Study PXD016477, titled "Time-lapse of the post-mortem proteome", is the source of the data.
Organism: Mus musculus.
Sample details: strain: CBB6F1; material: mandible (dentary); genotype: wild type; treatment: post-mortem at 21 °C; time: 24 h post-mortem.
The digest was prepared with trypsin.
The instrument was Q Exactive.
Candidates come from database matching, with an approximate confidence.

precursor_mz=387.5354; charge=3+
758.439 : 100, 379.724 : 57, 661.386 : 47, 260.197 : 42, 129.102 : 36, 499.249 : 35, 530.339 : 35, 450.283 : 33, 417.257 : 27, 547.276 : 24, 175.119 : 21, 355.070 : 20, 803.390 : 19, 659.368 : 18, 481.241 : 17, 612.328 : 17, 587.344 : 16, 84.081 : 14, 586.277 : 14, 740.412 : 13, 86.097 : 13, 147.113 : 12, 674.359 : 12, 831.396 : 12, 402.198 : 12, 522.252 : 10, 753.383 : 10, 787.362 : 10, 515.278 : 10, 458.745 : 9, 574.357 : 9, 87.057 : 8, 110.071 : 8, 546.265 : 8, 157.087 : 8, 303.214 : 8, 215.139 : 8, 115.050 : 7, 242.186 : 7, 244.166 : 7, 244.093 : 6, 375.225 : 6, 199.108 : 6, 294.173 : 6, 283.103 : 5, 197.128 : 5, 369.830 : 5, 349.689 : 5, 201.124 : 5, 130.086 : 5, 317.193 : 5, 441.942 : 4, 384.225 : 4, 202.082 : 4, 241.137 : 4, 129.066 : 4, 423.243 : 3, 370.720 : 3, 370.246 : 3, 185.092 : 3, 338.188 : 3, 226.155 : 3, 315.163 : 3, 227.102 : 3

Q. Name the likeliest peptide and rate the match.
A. GGNSSPSAKDIK
Confidence: high

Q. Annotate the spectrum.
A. 84.081 is Imm-K-NH3, 86.097 is Imm-L/I, 87.057 is a2, 115.050 is b2, 129.102 is y1-H2O, 130.086 is y1-NH3, 147.113 is y1, 242.186 is y2-H2O, 260.197 is y2, 370.720 is y7-H2O 2+, 375.225 is y3, 379.724 is y7 2+, 384.225 is internal-PSAK, 402.198 is internal-SAKD, 423.243 is y8 2+, 499.249 is internal-PSAKD, 574.357 is y5, 661.386 is y6, 758.439 is y7

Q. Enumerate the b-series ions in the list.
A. b2.

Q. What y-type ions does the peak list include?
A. y1, y2, y3, y5, y6, y7 and y8.

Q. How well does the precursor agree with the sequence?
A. From the calculated m/z, 387.5350, an error of +0.9 ppm follows.